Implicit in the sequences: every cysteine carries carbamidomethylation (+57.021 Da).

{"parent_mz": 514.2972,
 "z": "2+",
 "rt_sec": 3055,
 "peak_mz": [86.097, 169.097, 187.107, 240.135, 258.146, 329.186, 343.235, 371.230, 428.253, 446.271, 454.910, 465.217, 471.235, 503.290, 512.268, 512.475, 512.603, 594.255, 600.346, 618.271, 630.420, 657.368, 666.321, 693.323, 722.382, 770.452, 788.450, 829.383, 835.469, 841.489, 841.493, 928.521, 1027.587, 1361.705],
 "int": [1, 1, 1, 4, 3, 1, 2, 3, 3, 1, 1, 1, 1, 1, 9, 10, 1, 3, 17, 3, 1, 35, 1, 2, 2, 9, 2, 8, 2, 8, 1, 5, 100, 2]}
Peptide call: VSALGPGGLTR (99%)
Chemical formula: C44H78N14O14 | Source protein: DNA-directed RNA polymerase subunit beta (rpoB, Q3K5Y1) | Location: 535-545 | Precursor neutral mass: 1026.580 Da | Residues the ladder does not order: G8-R11
Fragment assignments: 446.271: y(4), 503.290: y(5), 600.346: y(6), 657.368: y(7), 329.186: y(7)++, 770.452: y(8), 841.489: y(9), 928.521: y(10), 187.107: b(2), 258.146: b(3), 371.230: b(4), 428.253: b(5), 169.097: b(2)-H2O, 240.135: b(3)-H2O, 835.469: b(10)-H2O, 343.235: a(4), 1027.587: prec, 86.097: L/I immonium

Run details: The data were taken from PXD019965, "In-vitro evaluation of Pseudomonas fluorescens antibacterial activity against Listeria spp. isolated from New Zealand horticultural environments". The sample under study is from Pseudomonas fluorescens. Pseudomonas fluorescens isolates from an apple packhouse that inhibit Listeria on solid media were profiled by whole-cell lysate proteomics to compare secretion system proteins, especially the type VI secretion system, among strains. Four strains were analysed. Experimental condition: material: cells; medium: BHI broth; time: 24 h growth; extract: whole-cell lysate, tryptic digest. Digested with trypsin. Note that the instrument was TripleTOF 6600.